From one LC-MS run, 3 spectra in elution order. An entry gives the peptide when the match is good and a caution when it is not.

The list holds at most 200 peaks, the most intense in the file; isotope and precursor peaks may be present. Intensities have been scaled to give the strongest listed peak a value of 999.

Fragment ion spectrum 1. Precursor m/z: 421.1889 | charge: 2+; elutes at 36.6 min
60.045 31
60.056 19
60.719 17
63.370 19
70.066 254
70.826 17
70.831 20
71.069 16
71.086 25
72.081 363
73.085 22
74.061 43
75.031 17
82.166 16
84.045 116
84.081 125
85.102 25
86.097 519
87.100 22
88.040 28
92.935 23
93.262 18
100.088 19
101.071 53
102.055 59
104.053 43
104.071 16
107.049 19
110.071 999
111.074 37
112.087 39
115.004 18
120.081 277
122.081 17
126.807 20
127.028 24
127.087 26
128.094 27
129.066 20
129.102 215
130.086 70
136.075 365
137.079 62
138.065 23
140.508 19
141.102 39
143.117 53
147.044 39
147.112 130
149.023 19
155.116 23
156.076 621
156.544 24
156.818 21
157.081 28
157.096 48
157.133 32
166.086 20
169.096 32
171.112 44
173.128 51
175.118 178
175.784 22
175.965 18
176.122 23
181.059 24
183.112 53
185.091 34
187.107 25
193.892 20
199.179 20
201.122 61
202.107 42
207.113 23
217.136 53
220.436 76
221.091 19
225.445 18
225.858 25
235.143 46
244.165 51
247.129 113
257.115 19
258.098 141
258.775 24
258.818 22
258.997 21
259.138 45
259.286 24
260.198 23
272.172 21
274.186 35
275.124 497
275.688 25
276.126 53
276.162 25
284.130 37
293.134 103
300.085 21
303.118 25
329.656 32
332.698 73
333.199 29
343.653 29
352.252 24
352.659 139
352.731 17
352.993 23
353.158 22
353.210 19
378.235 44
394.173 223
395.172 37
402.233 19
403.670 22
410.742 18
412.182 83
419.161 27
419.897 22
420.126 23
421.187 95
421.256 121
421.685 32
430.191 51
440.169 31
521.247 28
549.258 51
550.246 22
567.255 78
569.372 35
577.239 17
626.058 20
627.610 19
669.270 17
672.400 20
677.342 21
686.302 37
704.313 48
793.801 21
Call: not identified

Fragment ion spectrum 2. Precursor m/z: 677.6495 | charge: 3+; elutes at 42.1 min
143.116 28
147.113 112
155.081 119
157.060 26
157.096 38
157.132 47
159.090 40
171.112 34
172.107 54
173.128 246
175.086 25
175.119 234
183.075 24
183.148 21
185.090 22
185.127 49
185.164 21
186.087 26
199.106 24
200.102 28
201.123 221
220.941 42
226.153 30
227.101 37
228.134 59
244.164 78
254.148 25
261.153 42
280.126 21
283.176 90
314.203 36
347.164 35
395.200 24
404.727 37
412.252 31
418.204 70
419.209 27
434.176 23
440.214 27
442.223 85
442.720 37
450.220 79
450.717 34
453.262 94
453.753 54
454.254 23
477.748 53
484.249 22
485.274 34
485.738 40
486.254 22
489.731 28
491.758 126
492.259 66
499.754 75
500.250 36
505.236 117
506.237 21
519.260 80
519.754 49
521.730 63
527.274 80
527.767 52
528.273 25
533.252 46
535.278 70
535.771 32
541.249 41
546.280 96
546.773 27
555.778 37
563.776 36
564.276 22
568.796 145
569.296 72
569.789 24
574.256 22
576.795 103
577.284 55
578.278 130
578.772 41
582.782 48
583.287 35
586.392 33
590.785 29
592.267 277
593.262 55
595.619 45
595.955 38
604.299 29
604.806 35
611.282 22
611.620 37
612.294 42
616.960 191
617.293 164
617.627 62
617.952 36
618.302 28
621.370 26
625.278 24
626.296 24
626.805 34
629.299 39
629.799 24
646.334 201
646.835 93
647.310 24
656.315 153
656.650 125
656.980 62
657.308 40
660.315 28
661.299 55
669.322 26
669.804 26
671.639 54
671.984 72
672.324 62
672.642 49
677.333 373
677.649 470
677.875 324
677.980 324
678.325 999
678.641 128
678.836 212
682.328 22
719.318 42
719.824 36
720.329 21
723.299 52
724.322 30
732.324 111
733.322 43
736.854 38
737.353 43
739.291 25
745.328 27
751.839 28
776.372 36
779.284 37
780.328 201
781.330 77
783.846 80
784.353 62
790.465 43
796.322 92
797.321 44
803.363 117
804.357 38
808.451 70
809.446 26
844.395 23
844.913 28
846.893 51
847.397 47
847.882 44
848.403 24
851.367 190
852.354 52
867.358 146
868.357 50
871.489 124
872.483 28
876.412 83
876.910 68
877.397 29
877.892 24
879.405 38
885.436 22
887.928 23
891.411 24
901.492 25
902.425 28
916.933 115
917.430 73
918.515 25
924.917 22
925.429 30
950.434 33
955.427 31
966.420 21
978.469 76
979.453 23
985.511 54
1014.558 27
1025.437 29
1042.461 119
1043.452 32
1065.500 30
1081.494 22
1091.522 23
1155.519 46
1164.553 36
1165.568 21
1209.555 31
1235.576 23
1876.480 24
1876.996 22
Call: none found

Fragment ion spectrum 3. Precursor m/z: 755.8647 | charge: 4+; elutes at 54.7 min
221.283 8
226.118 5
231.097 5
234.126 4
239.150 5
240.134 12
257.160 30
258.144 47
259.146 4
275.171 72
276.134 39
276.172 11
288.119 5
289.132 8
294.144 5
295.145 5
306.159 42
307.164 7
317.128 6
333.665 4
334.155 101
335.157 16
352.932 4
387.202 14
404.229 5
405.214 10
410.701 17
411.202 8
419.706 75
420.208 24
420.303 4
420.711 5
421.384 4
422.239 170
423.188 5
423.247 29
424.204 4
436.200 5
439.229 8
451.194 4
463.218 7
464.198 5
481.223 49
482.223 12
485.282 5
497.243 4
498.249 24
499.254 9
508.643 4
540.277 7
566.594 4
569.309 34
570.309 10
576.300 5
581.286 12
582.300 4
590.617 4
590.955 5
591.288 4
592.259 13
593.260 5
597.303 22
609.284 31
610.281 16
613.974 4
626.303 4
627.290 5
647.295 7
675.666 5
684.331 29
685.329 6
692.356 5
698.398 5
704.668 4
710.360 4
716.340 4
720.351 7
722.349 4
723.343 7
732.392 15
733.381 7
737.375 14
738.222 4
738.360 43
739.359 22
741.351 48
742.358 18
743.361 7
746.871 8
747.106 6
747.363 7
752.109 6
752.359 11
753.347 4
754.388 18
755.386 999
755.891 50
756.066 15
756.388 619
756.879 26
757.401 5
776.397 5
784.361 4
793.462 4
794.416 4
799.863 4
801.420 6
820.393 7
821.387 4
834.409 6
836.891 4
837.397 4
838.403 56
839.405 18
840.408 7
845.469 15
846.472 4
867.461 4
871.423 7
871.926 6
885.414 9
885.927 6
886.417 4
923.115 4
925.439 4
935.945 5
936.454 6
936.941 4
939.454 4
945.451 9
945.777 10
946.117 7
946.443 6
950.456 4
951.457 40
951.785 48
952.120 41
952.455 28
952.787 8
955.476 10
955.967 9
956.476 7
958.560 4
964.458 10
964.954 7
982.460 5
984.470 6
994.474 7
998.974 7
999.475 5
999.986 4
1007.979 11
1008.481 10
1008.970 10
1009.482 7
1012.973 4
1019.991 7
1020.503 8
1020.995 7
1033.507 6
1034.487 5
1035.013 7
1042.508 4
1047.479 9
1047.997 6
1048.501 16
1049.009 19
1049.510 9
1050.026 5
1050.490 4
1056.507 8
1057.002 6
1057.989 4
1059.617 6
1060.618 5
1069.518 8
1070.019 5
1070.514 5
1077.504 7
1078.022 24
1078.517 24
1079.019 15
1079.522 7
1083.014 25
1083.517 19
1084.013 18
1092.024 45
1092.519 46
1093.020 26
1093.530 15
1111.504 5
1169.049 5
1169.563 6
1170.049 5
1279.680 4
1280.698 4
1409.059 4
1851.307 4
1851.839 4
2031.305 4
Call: not identified

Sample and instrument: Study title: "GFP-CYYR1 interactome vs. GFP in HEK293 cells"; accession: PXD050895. The origin of the sample is Homo sapiens. Conditions of this sample: strain: HEK293; material: cell lysate; extract: GFP-Trap affinity pull-down. The digesting enzyme was trypsin. Acquired on Q Exactive HF-X with HCD.